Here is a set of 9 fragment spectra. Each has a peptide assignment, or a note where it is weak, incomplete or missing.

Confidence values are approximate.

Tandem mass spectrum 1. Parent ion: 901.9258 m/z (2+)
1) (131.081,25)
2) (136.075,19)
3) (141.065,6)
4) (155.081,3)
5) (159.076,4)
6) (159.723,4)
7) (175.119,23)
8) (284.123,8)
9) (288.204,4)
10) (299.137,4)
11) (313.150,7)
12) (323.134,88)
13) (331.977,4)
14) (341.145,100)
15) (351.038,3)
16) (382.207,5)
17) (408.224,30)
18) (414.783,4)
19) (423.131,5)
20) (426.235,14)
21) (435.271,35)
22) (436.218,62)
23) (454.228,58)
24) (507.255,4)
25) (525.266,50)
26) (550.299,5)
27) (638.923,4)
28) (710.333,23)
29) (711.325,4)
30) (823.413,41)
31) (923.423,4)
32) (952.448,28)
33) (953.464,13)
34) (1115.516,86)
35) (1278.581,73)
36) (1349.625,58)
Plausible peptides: {"[-18.0106]-EAGTLAYYEIC[+57.0215]DFLR": "moderate, 75%"}
Measured neutral mass: 1801.837 Da
Matched peaks: int(GT-CO) (131.08); imm Y (136.08); int(GT-H2O) (141.07); a2 (155.08); int(GT) (159.08); y1 (175.12); y2 (288.20); a4 (313.15); b4-H2O (323.13); b4 (341.15); int(C[+57.0215]DF) (423.13); a5 (426.24); y3 (435.27); b5-H2O (436.22); b5 (454.23); b6-H2O (507.26); b6 (525.27); y4 (550.30); y5 (710.33); y6 (823.41); y7 (952.45); y8 (1115.52); y9 (1278.58); y10 (1349.63)

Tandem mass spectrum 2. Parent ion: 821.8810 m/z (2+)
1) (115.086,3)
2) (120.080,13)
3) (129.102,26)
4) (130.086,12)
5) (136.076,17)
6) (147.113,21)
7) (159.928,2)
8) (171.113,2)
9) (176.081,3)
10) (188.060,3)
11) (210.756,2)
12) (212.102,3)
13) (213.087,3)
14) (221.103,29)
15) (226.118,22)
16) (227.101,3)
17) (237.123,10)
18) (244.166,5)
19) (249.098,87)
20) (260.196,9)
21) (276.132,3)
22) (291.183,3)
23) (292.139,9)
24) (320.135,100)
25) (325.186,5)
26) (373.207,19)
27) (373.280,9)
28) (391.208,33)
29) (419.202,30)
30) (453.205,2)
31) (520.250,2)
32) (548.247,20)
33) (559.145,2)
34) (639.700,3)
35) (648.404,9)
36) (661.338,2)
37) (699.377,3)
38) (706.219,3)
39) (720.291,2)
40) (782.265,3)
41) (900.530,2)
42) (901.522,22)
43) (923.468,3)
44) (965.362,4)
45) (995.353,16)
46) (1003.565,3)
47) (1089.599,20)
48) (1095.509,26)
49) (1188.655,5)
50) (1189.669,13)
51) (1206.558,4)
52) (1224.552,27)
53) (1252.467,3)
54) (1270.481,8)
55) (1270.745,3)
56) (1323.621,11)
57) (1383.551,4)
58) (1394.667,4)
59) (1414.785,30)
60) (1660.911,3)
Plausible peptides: {"[-18.0106]-EHAVEGDC[+57.0215]DFQLLK": "moderate, 75%"}
Measured neutral mass: 1641.747 Da
Matched peaks: imm F (120.08); y1-H2O (129.10); y1-NH3 (130.09); y1 (147.11); int(AV) (171.11); a2 (221.10); b2 (249.10); y2 (260.20); int(FQ) (276.13); a3 (292.14); b3 (320.14); y3 (373.28); a4 (391.21); b4 (419.20); a5 (520.25); b5 (548.25); y5 (648.40); b7 (720.29); y7 (923.47); b9 (995.35); y9 (1095.51); y10-H2O (1206.56); y10 (1224.55); b11-H2O (1252.47); b11 (1270.48); y11 (1323.62); b12 (1383.55); y12 (1394.67)

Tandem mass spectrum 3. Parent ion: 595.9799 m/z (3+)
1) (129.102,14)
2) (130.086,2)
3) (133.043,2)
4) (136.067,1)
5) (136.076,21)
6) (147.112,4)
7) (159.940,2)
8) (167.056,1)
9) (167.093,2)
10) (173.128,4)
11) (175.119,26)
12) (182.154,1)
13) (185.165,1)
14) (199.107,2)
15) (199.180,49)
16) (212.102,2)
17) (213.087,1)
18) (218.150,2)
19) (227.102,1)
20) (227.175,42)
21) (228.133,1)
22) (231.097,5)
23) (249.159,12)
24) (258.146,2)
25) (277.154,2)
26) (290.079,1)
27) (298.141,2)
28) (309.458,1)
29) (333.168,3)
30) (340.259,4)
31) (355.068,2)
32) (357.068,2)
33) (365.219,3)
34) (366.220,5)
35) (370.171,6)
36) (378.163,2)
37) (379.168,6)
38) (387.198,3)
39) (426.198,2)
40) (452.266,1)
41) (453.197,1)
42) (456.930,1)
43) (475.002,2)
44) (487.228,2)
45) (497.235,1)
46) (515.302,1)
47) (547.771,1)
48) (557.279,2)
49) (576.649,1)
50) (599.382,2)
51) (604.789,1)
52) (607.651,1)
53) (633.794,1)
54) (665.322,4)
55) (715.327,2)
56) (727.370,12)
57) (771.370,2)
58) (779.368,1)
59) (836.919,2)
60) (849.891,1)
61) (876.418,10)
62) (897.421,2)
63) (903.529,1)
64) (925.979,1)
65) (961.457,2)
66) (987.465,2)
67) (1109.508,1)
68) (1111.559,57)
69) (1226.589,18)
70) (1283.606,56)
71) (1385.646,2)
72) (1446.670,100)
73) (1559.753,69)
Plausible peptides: {"LLIYGNS[+27.9949]NRPSGVPDR": "high, 85%"}
Share of listed intensity explained: 71% | Organism: Homo sapiens | Measured neutral mass: 1784.918 Da
Matched peaks: imm Y (136.08); y1 (175.12); a2 (199.18); int(PD) (213.09); b2 (227.18); int(IY-CO) (249.16); int(IY) (277.15); b3 (340.26); y3-NH3 (370.17); y3 (387.20); y10-H2O 2+ (547.77); y11-H2O 2+ (604.79); y12-NH3 2+ (633.79); y13-NH3 2+ (715.33); y7 (727.37); y14-H2O 2+ (771.37); y15 2+ (836.92); y11 (1226.59); y12 (1283.61); y13 (1446.67); y14 (1559.75)

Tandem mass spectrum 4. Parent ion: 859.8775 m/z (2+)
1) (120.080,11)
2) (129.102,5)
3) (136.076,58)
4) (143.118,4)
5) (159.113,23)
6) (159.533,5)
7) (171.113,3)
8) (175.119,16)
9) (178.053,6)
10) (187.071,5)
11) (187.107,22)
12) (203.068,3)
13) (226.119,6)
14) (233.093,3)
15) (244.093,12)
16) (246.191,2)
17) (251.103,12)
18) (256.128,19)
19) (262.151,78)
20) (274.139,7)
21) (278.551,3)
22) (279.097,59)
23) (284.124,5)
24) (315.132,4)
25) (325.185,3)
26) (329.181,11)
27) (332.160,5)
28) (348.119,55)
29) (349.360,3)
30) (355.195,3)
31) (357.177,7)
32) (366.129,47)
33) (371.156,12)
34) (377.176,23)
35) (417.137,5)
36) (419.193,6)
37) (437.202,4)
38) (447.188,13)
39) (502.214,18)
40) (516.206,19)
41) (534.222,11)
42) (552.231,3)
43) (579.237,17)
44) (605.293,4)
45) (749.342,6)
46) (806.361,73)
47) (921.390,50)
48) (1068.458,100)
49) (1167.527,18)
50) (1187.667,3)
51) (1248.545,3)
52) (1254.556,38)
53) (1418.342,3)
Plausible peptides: {"YDSVSVFN[+0.9840]GAVSDDSR": "very high, 99%"}
Share of listed intensity explained: 84% | Organism: Homo sapiens | Measured neutral mass: 1717.740 Da
Matched peaks: imm F (120.08); imm Y (136.08); int(AV-CO) (143.12); int(SV-CO) (159.11); int(AV) (171.11); y1 (175.12); int(SV) (187.11); int(DS) (203.07); int(N[+0.9840]GA) (244.09); a2 (251.10); int(SVS-H2O) (256.13); y2 (262.15); int(SVS) (274.14); b2 (279.10); b3-H2O (348.12); b3 (366.13); y3 (377.18); int(VFN[+0.9840]G) (419.19); b4-H2O (447.19); b5-H2O (534.22); b5 (552.23); y5 (579.24); y7 (749.34); y8 (806.36); y9 (921.39); y10 (1068.46); y11 (1167.53); y12 (1254.56)

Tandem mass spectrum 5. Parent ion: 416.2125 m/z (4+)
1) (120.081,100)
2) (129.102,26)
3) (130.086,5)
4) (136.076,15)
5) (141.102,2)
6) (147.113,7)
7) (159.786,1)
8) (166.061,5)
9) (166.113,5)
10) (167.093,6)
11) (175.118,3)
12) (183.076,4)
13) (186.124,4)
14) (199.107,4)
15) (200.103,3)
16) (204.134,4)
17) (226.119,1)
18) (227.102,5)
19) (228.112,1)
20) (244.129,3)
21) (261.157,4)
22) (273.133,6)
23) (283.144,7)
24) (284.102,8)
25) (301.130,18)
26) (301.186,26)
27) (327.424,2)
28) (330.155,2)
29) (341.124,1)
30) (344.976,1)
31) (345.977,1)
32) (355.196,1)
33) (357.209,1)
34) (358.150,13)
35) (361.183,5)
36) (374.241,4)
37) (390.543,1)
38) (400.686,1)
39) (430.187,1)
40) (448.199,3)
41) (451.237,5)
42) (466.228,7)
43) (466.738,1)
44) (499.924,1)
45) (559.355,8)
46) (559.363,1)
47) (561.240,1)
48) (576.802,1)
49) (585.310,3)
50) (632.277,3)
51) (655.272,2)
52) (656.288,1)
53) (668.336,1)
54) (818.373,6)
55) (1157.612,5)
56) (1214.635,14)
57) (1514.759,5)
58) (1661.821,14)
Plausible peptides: {"FYHPEK[+57.0215]EDGKLNK": "very low, 20%", "FYHPEKE[+57.0215]DGKLNK": "very low, 15%", "FYHPEKED[+57.0215]GKLNK": "very low, 15%", "FYHPEKEDGK[+57.0215]LNK": "very low, 10%"}
Positional isomers that this scan does not fully resolve.
Measured neutral mass: 1660.821 Da
Matched peaks for the first candidate: imm F (120.08); y1-H2O (129.10); y1-NH3 (130.09); imm Y (136.08); y1 (147.11); int(GK) (186.12); int(PE-CO) (199.11); int(PE) (227.10); y2-NH3 (244.13); y2 (261.16); b4 2+ (273.13); a2 (283.14); int(YH) (301.13); b7 3+ (330.16); y3-NH3 (357.21); y3 (374.24); b3-H2O (430.19); b3 (448.20); y11 3+ (451.24); y5 (559.36); b5-H2O (656.29); y10 (1214.64); y12 (1514.76); p (1661.82)

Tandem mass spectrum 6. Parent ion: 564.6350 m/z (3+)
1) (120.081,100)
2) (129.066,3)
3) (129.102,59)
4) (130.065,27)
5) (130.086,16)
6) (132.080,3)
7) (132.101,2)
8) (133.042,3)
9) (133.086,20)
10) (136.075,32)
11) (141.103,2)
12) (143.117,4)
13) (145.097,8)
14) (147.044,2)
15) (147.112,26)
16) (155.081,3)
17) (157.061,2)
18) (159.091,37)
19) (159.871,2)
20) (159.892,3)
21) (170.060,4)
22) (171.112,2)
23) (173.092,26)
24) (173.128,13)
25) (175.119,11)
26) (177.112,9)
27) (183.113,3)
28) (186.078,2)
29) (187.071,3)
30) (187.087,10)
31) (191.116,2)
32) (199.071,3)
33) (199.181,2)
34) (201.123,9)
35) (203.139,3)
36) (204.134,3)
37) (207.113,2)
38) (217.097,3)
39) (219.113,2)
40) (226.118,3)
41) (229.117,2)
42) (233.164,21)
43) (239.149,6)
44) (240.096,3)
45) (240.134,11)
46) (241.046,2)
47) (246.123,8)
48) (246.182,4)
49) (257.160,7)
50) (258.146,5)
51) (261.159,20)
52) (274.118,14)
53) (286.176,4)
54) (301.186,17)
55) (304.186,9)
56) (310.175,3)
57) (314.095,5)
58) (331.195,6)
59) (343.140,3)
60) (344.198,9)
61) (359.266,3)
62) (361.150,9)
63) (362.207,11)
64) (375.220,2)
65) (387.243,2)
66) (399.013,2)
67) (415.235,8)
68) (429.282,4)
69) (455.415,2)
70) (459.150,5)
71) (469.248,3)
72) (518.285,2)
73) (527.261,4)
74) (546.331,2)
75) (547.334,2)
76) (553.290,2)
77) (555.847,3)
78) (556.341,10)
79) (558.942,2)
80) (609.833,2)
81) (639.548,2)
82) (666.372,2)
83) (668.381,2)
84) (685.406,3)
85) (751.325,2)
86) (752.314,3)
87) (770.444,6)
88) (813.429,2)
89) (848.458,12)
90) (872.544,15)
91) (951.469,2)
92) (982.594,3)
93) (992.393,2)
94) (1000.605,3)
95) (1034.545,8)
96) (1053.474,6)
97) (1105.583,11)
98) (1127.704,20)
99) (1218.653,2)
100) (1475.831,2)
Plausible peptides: {"ISSWLAWYQQKPGK": "very high, 99%"}
Share of listed intensity explained: 33% | Measured neutral mass: 1690.883 Da | Specificity: one end was not made by the enzyme
Matched peaks: y1-H2O (129.10); y1-NH3 (130.09); imm Y (136.08); y1 (147.11); imm W (159.09); a2 (173.13); b2-H2O (183.11); b2 (201.12); y2 (204.13); y3 (301.19); int(SSW-H2O) (343.14); int(SSW) (361.15); y4 (429.28); y9 2+ (553.29); y10 2+ (609.83); y6-NH3 (668.38); y6 (685.41); y7 (848.46); y8 (1034.55); y9 (1105.58); y10 (1218.65)

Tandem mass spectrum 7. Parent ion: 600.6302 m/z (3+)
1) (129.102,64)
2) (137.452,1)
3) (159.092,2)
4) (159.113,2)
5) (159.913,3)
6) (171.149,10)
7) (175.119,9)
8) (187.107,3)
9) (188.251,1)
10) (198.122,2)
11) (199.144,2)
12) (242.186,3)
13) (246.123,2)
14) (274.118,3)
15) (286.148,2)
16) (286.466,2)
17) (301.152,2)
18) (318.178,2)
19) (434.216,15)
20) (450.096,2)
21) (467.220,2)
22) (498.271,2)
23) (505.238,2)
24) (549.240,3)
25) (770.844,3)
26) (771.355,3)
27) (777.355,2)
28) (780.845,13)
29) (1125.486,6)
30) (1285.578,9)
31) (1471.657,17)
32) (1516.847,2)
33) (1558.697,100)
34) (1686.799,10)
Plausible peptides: {"LKSWFEPLVEDMQR, carrying a sodium ion in place of a proton (+21.982 Da) at an undetermined site": "high, 90%"}
Organism: Homo sapiens | Measured neutral mass: 1798.869 Da
Matched peaks: imm W (159.09); y1 (175.12); b2 (242.19); int(SW-CO) (246.12); int(SW) (274.12); y2-NH3 (286.15); y3 (434.22); b4-NH3 (498.27); y4 (549.24); y12-H2O 2+ (770.84); y6 (777.36); y10 (1285.58); y11 (1471.66); y12 (1558.70); y13 (1686.80)

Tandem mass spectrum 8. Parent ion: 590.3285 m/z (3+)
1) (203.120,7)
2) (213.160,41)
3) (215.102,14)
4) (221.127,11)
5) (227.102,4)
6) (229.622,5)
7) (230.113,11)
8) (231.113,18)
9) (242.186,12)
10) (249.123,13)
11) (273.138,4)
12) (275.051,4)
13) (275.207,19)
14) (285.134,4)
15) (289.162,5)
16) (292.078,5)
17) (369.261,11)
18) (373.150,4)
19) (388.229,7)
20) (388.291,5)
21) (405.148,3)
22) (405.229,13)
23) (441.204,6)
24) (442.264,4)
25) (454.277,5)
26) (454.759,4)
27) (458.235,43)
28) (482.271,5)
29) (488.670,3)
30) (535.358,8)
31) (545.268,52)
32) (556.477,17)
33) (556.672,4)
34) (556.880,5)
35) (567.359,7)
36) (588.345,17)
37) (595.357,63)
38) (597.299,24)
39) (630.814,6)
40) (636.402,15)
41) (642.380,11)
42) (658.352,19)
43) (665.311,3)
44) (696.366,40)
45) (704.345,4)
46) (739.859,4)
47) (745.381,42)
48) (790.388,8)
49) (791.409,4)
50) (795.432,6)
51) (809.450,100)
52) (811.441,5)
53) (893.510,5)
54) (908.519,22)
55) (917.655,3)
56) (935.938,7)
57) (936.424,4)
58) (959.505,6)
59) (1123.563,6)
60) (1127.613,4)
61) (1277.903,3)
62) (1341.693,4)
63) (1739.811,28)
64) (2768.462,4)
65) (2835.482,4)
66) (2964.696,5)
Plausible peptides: {"IVLTQSPATLSLSPGER": "high, 90%"}
Share of listed intensity explained: 28% | Measured neutral mass: 1767.964 Da | Specificity: one end was not made by the enzyme
Matched peaks: b2 (213.16); y4 2+ (229.62); y5 2+ (273.14); y4-NH3 (441.20); int(VLTQ) (442.26); y4 (458.24); y5 (545.27); b6 (642.38); y6 (658.35); y7 (745.38); b9-H2O (893.51); y9 (959.51); y11 (1127.61)

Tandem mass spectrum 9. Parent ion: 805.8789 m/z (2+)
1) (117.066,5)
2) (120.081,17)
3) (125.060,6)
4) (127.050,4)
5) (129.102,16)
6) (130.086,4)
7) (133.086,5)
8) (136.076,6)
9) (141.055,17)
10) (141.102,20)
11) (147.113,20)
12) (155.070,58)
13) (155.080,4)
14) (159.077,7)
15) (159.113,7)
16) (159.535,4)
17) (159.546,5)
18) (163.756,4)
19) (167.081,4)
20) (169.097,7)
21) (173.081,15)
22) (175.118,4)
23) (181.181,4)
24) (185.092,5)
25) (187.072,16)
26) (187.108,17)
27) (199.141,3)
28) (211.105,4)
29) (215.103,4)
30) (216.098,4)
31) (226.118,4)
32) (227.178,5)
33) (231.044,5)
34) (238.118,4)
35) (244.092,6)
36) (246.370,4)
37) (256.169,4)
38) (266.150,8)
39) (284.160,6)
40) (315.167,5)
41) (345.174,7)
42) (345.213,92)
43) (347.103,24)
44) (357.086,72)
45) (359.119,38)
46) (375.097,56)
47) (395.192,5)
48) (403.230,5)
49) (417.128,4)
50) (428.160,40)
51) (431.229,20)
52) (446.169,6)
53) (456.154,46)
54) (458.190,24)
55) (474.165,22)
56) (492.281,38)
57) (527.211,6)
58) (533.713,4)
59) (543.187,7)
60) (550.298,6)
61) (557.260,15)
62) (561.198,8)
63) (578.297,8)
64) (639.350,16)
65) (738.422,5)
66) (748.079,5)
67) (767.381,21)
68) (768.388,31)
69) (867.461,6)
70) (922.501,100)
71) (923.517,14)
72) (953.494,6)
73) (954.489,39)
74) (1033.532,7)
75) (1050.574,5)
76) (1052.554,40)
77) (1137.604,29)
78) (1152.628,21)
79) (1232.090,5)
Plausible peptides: {"C[+39.9949]SGSVSQPSVFFPTK": "moderate, 75%"}
Measured neutral mass: 1609.743 Da
Matched peaks: imm F (120.08); y1-H2O (129.10); y1-NH3 (130.09); y1 (147.11); int(SV-CO) (159.11); int(PS-H2O) (167.08); int(SV-H2O) (169.10); int(PS) (185.09); int(SV) (187.11); int(SQ) (216.10); int(QP) (226.12); b2 (231.04); int(PSV-H2O) (266.15); int(PSV) (284.16); int(VSQ) (315.17); y3 (345.21); a4 (347.10); b4-H2O (357.09); b4 (375.10); int(PSVF) (431.23); a5 (446.17); b5-H2O (456.15); b5 (474.17); y4 (492.28); b6-H2O (543.19); b6 (561.20); int(PSVFF) (578.30); y5 (639.35); y6 (738.42); y8 (922.50); y9-NH3 (1033.53); y10 (1137.60)

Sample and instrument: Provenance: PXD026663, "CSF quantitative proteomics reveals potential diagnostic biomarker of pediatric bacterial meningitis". Derived from Homo sapiens. Digest: trypsin. Spectrometer: Q Exactive. Peaks come from MaxQuant's processed lists, in which most multiply charged fragments are given as 1+.